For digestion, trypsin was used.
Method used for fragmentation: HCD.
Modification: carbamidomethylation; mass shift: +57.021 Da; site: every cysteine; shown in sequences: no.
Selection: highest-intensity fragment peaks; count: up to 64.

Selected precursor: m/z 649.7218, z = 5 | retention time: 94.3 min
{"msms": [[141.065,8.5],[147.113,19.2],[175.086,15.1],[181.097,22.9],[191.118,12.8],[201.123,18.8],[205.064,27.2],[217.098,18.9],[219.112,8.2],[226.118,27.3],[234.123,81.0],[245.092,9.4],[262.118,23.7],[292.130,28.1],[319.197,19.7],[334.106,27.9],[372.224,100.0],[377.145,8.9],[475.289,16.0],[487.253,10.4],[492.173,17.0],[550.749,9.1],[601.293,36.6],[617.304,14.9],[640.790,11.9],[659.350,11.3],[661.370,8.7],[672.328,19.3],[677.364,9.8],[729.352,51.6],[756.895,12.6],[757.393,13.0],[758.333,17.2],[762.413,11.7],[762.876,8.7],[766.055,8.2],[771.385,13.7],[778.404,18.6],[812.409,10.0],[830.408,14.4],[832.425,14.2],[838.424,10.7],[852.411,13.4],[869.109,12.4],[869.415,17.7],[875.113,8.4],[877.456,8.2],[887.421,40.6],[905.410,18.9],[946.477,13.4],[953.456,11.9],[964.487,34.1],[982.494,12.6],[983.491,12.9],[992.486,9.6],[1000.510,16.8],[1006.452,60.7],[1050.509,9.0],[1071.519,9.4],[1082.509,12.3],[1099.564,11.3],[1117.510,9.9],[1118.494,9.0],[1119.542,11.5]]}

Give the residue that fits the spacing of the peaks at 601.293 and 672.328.
A gap of 71.035 fits alanine (A), residue mass 71.037.

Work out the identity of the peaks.
y1+ +K 147.113, y3+ +PQ 372.224, y4+ +D 487.253, y5+ +N 601.293, y6+ +A 672.328, y7+ +G 729.352, y8+ +T 830.408, y9+ +G 887.421, y10+ +I 1000.510, y11+ +V 1099.564, y19++ 1050.509, y21+++ +VI 771.385, b2+ +NF 262.118, b3+ +D 377.145, b4+ +D 492.173, y9-H2O+ 869.415, y10-H2O+ 982.494, y10-NH3+ 983.491, b2-NH3+ 245.092, a2+ 234.123, int. SI 201.123, int. PQ 226.118

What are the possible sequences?
NFDDIQSIVIHTSHHTHYVIGTGANDPQK (0.99)

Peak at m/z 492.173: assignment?
The peak at m/z 492.173 is assigned to b4+, which represents the first 4 residues (NFDD), charge 1+.

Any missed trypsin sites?
Missed sites: 0.

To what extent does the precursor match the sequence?
Calculated m/z: 649.7212; error: +0.9 ppm.